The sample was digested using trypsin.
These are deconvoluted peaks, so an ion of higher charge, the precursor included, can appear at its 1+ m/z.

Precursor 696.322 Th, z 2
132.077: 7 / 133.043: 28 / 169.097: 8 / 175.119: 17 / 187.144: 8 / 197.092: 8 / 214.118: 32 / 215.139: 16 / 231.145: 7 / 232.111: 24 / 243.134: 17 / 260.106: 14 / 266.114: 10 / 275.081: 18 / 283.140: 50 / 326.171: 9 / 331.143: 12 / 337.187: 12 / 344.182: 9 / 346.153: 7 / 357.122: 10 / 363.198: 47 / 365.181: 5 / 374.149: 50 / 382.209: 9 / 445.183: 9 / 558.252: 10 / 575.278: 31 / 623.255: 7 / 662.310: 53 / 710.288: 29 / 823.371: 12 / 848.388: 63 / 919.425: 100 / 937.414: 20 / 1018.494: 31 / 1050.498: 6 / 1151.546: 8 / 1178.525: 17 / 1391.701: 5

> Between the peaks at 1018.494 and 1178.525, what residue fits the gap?
The spacing comes out at 160.031. That corresponds to cysteine (C) with carbamidomethylation, residue mass 160.031.

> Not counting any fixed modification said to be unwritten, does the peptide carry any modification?
Yes (carbamidomethylation on C3).

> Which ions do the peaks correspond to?
175.119 is y1 +R; 363.198 is y3 +ST; 575.278 is y5 +PD; 662.310 is y6 +S; 848.388 is y7 +W; 919.425 is y8 +A; 1018.494 is y9 +V; 1178.525 is y10 +C(cam); 214.118 is b2 +VN; 374.149 is b3 +C(cam); 558.252 is y5-NH3; 197.092 is b2-NH3; 357.122 is b3-NH3; 346.153 is a3; 232.111 is int. C(cam)V-CO; 260.106 is int. C(cam)V; 275.081 is int. NC(cam); 331.143 is int. C(cam)VA; 445.183 is int. NC(cam)VA; 133.043 is imm(C(cam))

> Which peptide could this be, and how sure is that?
VNC(cam)VAWSPDSTR
Estimated confidence: 0.99

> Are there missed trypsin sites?
There are none.